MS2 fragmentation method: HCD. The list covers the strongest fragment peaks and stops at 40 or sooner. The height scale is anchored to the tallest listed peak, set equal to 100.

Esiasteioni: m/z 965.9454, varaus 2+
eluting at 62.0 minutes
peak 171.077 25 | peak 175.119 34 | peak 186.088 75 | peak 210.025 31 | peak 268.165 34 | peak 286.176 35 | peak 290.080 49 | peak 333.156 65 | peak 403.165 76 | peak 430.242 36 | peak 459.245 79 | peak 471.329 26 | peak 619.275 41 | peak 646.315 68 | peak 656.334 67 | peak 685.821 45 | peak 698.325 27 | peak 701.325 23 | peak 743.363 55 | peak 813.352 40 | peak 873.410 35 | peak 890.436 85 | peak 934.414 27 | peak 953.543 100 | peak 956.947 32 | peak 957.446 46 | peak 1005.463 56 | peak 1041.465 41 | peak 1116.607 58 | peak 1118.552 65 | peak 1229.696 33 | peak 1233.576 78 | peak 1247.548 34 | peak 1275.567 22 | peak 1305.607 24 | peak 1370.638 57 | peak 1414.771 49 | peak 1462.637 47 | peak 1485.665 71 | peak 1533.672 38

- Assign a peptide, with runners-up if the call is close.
  GQFIDHDLDFSPESPAR
Certainty: confident

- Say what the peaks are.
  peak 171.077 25 none | peak 175.119 34 y1+ | peak 186.088 75 b2+ | peak 210.025 31 none | peak 268.165 34 none | peak 286.176 35 none | peak 290.080 49 none | peak 333.156 65 b3+ | peak 403.165 76 none | peak 430.242 36 y4+ | peak 459.245 79 none | peak 471.329 26 none | peak 619.275 41 none | peak 646.315 68 none | peak 656.334 67 y6+ | peak 685.821 45 y12++ | peak 698.325 27 b6+ | peak 701.325 23 none | peak 743.363 55 y7+ | peak 813.352 40 b7+ | peak 873.410 35 y15++ | peak 890.436 85 y8+ | peak 934.414 27 none | peak 953.543 100 none | peak 956.947 32 p-H2O++ | peak 957.446 46 p-NH3++ | peak 1005.463 56 y9+ | peak 1041.465 41 b9+ | peak 1116.607 58 none | peak 1118.552 65 y10+ | peak 1229.696 33 none | peak 1233.576 78 y11+ | peak 1247.548 34 none | peak 1275.567 22 b11+ | peak 1305.607 24 none | peak 1370.638 57 y12+ | peak 1414.771 49 none | peak 1462.637 47 none | peak 1485.665 71 y13+ | peak 1533.672 38 none

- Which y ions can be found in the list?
  y1, y4, y6, y7, y8, y9, y10, y11, y12, y13 and y15.

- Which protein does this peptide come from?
  Eosinophil peroxidase (EPX, P11678), residues 228 to 244.